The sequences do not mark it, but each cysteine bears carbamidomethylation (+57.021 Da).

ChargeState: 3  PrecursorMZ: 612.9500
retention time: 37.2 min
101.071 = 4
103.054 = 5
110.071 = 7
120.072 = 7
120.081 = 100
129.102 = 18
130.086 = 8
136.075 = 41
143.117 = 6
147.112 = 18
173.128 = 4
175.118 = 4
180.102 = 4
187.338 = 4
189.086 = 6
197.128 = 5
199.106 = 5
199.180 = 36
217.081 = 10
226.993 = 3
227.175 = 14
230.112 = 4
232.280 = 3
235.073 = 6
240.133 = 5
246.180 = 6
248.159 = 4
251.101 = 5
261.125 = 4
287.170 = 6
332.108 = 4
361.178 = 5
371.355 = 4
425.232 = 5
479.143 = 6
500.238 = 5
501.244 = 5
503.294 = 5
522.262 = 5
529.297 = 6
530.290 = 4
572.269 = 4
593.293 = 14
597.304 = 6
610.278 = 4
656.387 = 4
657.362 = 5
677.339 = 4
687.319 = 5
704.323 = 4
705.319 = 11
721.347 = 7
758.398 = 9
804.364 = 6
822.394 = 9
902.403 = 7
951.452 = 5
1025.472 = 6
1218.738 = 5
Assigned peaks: 147.11: y1, 246.18: y2, 522.26: y4, 593.29: y5, 721.35: y6, 361.18: y6++, 822.39: y7, 227.18: b2, 705.32: b6, 129.10: y1-H2O, 130.09: y1-NH3, 529.30: y5-CH4SO, 704.32: y6-NH3, 758.40: y7-CH4SO, 951.45: y8-H2O, 572.27: b5-H2O, 199.18: a2, 189.09: int. SE-CO, 217.08: int. SE, 230.11: int. TQ, 235.07: int. M(ox)S, 261.13: int. LM(ox), 332.11: int. SED, 479.14: int. M(ox)SED, 101.07: immonium Q, 120.08: immonium F, 136.08: immonium Y
Top hit: LLM(ox)SEDYFTQAM(ox)EVK
Conf.: confident, 99%
Chemical formula: C80H125N17O28S2
Theoretical neutral mass: 1835.8321 Da
Precursor mass error: -2.2 ppm
Cleavages seen: 8 of 14
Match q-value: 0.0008
Species: Homo sapiens
Observed mass: 1835.828 Da
Residues whose order the peaks leave open: M3-D6, Y7-F8, M12-E13

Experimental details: The sample is from Homo sapiens. The sample: strain: 293FT; material: cells; genotype: Flag-TMEM216 expression; treatment: Flag pull-down, bait TMEM216; extract: anti-Flag affinity eluate, SDS-PAGE gel band. For digestion, trypsin was used. Data were collected with HCD fragmentation on Q Exactive.